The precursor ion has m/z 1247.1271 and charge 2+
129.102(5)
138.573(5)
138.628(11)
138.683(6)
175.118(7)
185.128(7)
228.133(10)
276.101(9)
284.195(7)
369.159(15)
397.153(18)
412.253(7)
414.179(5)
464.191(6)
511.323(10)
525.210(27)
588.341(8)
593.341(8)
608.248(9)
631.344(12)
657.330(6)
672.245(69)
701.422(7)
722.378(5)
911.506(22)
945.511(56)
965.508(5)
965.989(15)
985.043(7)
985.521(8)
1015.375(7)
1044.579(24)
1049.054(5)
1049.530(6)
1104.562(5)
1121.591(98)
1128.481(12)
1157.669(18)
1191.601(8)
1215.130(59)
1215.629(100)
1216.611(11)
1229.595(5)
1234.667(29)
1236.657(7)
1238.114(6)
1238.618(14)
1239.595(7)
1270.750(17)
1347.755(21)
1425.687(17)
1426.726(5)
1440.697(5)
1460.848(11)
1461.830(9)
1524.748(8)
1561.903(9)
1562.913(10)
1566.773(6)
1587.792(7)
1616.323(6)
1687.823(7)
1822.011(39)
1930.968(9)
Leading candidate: C(pyrocam)GPVQM(ox)PYTLLLPSSKEGLTFR
Reliability: more likely than not, 70%
What each peak is:
m/z 175.118: y(1)
m/z 228.133: int(VQ)
m/z 276.101: int(QM(ox))
m/z 369.159: a(4)
m/z 397.153: b(4)
m/z 525.210: b(5)
m/z 588.341: int(PYTLL)
m/z 593.341: y(5)
m/z 608.248: b(6)-CH4SO
m/z 672.245: b(6)
m/z 701.422: int(PYTLLL)
m/z 722.378: y(6)
m/z 911.506: y(16)^2
m/z 1049.054: y(18)^2
m/z 1104.562: y(10)-NH3
m/z 1121.591: y(10)
m/z 1128.481: b(10)-H2O
m/z 1215.130: parent-CH4SO^2
m/z 1215.629: parent-CH4SO^2 13C
m/z 1234.667: y(11)
m/z 1238.114: parent-H2O^2
m/z 1238.618: parent-NH3^2
m/z 1347.755: y(12)
m/z 1460.848: y(13)
m/z 1561.903: y(14)
m/z 1562.913: y(14) 13C
m/z 1822.011: y(16)

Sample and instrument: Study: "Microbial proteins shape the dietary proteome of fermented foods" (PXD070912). Sample details: material: tempeh; extract: SDS lysate, S-Trap tryptic peptides. Protease: trypsin. Mass spectrometer: Orbitrap Exploris 480. Fragmentation method: HCD.